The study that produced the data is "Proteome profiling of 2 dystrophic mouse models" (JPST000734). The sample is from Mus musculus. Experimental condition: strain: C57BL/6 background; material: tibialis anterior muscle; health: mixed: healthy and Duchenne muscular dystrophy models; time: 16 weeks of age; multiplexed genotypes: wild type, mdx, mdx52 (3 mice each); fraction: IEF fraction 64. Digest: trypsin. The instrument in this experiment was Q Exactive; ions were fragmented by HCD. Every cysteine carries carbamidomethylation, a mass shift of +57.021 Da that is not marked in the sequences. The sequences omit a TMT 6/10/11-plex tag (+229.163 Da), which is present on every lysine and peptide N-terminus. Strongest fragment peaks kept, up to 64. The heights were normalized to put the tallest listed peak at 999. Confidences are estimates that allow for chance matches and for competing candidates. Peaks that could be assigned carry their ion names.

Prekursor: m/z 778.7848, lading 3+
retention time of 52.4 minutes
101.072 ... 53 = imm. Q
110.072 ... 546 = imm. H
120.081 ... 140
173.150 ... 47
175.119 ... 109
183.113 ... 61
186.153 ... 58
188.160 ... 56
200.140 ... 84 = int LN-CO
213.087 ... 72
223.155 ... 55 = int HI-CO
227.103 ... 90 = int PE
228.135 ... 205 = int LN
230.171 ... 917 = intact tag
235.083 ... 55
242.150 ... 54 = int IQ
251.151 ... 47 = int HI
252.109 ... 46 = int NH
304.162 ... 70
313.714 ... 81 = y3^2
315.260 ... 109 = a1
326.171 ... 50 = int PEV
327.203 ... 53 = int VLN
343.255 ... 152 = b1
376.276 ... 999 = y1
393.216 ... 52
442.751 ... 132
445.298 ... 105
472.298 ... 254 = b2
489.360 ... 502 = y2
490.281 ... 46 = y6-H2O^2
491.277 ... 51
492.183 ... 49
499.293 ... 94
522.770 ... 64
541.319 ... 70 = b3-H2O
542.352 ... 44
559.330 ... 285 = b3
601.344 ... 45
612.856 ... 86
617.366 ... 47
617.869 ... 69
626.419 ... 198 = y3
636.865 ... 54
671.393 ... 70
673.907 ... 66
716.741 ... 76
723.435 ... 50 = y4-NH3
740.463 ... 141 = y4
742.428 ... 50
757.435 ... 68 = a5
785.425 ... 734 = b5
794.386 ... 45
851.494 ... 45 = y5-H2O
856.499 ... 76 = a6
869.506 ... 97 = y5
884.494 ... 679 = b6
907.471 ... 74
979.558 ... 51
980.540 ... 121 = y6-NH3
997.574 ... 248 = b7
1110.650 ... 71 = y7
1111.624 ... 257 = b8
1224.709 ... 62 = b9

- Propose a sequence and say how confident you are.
  IESPEVLNIIQENHIK, 0.99

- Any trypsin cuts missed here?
  None present.

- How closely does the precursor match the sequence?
  Computed m/z 778.7860, giving -1.5 ppm error.